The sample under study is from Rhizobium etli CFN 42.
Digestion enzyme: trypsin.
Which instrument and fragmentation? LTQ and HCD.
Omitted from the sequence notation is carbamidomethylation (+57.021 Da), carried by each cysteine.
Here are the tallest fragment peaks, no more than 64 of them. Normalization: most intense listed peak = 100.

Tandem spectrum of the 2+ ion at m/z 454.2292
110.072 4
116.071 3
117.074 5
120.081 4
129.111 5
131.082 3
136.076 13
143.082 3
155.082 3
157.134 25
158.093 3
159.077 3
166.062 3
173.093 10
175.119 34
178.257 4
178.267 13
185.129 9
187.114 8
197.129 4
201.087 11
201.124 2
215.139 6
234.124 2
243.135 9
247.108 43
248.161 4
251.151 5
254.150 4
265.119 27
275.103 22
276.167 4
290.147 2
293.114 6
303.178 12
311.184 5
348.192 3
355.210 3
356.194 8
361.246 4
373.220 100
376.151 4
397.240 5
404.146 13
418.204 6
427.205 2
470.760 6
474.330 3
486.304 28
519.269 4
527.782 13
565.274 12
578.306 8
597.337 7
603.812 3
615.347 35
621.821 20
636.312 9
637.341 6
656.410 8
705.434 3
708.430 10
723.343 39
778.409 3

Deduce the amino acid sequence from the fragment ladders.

Given a precursor m/z of 454.2292 and a charge of 2+, the neutral mass equals 906.444 Da.

Take water plus a proton (19.018) as the start and read the y series from the C-terminus:
y1 175.119: +156.101 = R
y2 276.167: +101.048 = T
y3 373.220: +97.053 = P
y4 486.304: +113.084 = L/I
y5 615.347: +129.043 = E
y6 778.409: +163.062 = Y
Gap from the last y ion to MH+: 129.04 = E

The matched sequence, EYELPTR, has a theoretical mass of 906.445 Da. Note that the steps do not separate L from I.

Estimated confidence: 0.99
Labelled peaks:
mz,ion
175.119,y1
276.167,y2
373.220,y3
486.304,y4
615.347,y5
778.409,y6
293.114,b2
158.093,y1-NH3
355.210,y3-H2O
356.194,y3-NH3
597.337,y5-H2O
275.103,b2-H2O
404.146,b3-H2O
265.119,a2
215.139,int(EL-CO)
243.135,int(EL)
136.076,imm(Y)